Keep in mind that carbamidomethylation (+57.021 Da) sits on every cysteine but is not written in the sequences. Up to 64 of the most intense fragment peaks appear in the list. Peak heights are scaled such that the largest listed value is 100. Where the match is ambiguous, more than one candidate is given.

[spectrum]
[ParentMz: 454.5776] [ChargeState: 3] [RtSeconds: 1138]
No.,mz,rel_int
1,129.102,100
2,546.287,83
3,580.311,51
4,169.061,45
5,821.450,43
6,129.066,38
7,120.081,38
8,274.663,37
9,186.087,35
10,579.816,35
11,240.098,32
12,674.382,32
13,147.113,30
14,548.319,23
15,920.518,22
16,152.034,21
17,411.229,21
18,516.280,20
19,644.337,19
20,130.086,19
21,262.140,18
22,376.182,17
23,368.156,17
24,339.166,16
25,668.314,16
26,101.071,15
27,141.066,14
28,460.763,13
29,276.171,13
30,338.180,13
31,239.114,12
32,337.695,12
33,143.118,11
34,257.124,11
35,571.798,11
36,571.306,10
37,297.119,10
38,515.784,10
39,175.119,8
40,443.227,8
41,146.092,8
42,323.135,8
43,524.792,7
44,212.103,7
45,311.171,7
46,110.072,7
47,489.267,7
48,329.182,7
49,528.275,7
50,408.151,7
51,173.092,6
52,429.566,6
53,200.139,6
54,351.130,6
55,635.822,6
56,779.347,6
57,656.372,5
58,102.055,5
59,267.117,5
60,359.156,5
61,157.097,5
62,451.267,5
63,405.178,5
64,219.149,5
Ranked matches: {"GQQQVFKGLNDK": "very high, 99%"}
Elemental formula: C59H96N18O19
Explained intensity: 65%
Cleavages seen: 10 of 11
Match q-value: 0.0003
Source protein: Trifunctional enzyme subunit alpha, mitochondrial (HADHA, P40939)
Protein's organism: Homo sapiens
Residues the ladder does not order: G1-Q2
Ions assigned:
101.071	imm Q
120.081	imm F
129.102	y1-18
130.086	y1-17
147.113	y1
169.061	b2-17
186.087	b2
257.124	QQ internal
262.140	y2
276.171	FK internal
297.119	b3-17
329.182	y6-17(2+)
337.695	y6(2+)
359.156	y3-17
376.182	y3
411.229	y7(2+)
460.763	y8(2+)
489.267	y4
515.784	y9-18(2+)
516.280	y9-17(2+)
524.792	y9(2+)
528.275	y5-18
546.287	y5
579.816	y10-18(2+)
580.311	y10-17(2+)
644.337	y11-17(2+)
656.372	y6-18
674.382	y6
821.450	y7
920.518	y8

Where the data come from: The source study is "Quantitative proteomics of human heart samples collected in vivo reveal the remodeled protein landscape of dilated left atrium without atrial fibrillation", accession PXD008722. Material from Homo sapiens was analysed. The sample: material: right atrium biopsy; clinical group: mitral valve regurgitation; fraction: 10. Digestion of the proteins employed trypsin. Recorded with HCD fragmentation (instrument: Q Exactive).